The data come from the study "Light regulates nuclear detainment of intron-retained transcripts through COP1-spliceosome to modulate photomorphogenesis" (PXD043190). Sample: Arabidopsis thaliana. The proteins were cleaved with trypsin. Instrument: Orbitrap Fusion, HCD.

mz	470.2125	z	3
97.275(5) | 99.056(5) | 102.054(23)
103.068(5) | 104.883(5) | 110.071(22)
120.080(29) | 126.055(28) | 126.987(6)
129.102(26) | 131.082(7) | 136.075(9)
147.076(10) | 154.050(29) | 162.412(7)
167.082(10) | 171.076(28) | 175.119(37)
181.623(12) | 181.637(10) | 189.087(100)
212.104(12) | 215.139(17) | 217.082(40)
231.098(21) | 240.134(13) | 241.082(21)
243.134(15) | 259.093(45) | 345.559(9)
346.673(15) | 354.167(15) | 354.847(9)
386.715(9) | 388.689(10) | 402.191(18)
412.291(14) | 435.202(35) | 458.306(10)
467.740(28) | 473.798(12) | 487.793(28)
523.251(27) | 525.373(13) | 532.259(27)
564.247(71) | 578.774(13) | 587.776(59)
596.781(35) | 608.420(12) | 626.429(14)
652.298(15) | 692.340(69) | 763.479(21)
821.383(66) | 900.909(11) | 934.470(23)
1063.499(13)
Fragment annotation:
y1 175.119
y3 435.202
y4 564.247
y5 692.340
y5++ 346.673
y6 821.383
y7 934.470
y7++ 467.740
y8 1063.499
y8++ 532.259
y9++ 596.781
b2 217.082
y6-H2O++ 402.191
y8-H2O++ 523.251
y9-H2O++ 587.776
y10-H2O++ 652.298
a2 189.087
int EL-CO 215.139
int EE-CO 231.098
int EE-H2O 241.082
int EL 243.134
int EE 259.093
imm(E) 102.054
Call: SEEELEKEMER [high, 99%]
PTMs: none | Molecular formula: C56H93N15O25S | Calculated monoisotopic mass: 1407.6188 Da | Matched intensity: 63% | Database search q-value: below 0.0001 | Residues the ladder does not order: S1-E2, M9-E10